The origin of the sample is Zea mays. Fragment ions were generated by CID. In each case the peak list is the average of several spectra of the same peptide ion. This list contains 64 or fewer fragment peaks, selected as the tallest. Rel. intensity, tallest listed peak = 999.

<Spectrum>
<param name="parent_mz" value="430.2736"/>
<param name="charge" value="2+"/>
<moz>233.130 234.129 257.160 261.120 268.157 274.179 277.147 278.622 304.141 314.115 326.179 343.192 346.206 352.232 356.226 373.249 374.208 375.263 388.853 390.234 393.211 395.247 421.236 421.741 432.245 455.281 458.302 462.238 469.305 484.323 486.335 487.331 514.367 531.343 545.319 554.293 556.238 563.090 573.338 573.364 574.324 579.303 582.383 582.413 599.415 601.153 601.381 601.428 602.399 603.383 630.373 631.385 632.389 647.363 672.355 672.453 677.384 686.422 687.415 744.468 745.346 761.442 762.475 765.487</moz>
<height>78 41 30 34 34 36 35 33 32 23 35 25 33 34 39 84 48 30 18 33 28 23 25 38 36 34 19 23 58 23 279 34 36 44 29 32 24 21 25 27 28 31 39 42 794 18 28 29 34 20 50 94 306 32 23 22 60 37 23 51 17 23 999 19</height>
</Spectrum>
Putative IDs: {"PYLLVVR": "98%"}
Share of listed intensity explained: 60% | Cleavages seen: 5 of 6 | Residues the ladder does not order: V6-R7
What each peak is:
a2 233.130
y2-NH3 257.160
b2 261.120
y2 274.179
internal-YL 277.147
a3 346.206
y3-NH3 356.226
y3 373.249
b3 374.208
internal-YLL 390.234
y4-NH3 469.305
y4 486.335
y4 iso1 487.331
y5-NH3 582.383
y5 599.415
y6 762.475